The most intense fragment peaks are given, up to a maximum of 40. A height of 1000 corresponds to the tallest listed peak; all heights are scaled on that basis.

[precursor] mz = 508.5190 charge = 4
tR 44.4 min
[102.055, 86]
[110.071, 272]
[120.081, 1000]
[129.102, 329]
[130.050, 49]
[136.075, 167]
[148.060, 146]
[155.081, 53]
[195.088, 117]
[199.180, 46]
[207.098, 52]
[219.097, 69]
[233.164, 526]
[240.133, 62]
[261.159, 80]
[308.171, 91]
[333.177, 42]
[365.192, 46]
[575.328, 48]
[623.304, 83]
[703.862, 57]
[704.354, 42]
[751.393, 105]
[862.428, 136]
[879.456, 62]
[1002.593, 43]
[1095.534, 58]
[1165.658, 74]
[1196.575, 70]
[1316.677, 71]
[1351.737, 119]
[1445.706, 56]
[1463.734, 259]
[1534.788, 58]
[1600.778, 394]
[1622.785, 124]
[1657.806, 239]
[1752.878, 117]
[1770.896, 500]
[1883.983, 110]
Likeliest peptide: FILGHGPLTSEQKEKFAE
Reliability: very high
Not ruled out: none in contention
Modifications: none | Molecular formula: C93H143N23O28 | Theoretical neutral mass: 2030.0473 Da | Mass error: -0.2 ppm | Explained intensity: 79% | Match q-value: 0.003 | Protein: Odorant-binding protein 1a (Obp1a, Q9D3H2) | Location: 123-140 | Observed mass: 2030.047 Da | Residues whose order the peaks leave open: F1-I2, P7-L8, S10-E11, E14-F16
Assigned peaks: imm E (102.055) | imm H (110.071) | imm F (120.081) | y1-H2O (130.050) | y1 (148.060) | int. GP (155.081) | int. GH (195.088) | y2 (219.097) | a2 (233.164) | b2 (261.159) | int. LGH (308.171) | int. LGHG (365.192) | y5 (623.304) | y12^2 (703.862) | y6 (751.393) | y7-NH3 (862.428) | y7 (879.456) | y9 (1095.534) | y10 (1196.575) | y13-H2O (1445.706) | y13 (1463.734) | y14 (1600.778) | y15 (1657.806) | y16-H2O (1752.878) | y16 (1770.896) | b17 (1883.983)

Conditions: Sample source (organism): Mus musculus. Which protease was used? None; the peptides were measured undigested. The mass spectrometer used for acquisition was Q Exactive.